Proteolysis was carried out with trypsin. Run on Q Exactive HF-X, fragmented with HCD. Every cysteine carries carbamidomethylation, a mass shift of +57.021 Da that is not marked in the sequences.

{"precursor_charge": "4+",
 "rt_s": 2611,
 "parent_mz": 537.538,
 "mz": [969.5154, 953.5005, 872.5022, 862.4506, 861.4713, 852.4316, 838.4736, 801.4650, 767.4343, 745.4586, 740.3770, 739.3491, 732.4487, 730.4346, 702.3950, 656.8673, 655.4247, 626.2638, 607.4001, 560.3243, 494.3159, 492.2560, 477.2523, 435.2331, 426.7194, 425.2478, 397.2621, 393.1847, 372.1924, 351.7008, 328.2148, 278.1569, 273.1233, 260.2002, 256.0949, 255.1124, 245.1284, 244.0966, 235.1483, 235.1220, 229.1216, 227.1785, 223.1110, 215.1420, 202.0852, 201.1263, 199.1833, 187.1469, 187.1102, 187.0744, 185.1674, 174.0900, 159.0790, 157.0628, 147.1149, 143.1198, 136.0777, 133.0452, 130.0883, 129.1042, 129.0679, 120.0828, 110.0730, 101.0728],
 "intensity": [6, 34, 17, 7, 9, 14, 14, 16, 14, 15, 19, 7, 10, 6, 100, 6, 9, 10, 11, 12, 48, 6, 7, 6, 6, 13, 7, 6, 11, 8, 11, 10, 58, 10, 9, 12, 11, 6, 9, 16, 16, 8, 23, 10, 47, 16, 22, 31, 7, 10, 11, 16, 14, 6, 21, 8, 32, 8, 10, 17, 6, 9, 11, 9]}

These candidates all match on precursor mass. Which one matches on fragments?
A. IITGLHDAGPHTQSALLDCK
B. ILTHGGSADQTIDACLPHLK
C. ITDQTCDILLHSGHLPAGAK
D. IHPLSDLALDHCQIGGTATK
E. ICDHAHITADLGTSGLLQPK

ILTHGGSADQTIDACLPHLK, listed as B.

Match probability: 0.99
Fragment ions:
101.0728 → Q immonium
110.0730 → H immonium
129.1042 → y1-H2O+
130.0883 → y1-NH3+
133.0452 → C(cam) immonium
147.1149 → y1+
199.1833 → a2+
202.0852 → internal-GGS
227.1785 → b2+
260.2002 → y2+
273.1233 → internal-GGSA
397.2621 → y3+
426.7194 → b9++
477.2523 → y8++
494.3159 → y4+
607.4001 → y5+
767.4343 → y6+
838.4736 → y7+
852.4316 → b9+
953.5005 → y8+